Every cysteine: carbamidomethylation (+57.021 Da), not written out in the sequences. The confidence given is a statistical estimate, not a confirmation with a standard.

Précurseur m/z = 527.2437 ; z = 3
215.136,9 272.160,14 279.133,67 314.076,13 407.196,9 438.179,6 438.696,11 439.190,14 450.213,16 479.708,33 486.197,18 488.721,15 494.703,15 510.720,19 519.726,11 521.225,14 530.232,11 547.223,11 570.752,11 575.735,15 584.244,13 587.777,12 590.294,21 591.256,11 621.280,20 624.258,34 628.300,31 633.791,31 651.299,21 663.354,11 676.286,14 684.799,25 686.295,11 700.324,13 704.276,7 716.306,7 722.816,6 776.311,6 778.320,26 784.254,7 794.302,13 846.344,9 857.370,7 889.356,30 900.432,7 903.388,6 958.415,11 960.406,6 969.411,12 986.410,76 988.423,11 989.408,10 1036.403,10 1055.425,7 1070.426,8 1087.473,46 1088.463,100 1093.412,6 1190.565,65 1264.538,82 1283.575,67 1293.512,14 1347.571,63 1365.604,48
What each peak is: y12 1264.538, b13-18 1283.575, y2 279.133, y13-18 1347.571, y13 1365.604, y12-17^2 624.258, b13^2 651.299, y11-17^2 575.735, y11^2 584.244, y10-17^2 547.223, y9-17 1036.403, b2 215.136, y3 407.196, y6 716.306, y10-17 1093.412
Best match: TLTPGGHAEHDGQPY
Conf.: tentative

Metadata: The sample was taken from Homo sapiens. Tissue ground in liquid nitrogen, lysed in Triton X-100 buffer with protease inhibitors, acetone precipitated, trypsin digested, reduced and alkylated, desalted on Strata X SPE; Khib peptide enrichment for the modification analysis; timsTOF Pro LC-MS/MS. Enzyme used for proteolysis: trypsin. Which instrument? timsTOF Pro. Charge deconvolution was applied to those fragments whose charge was readable.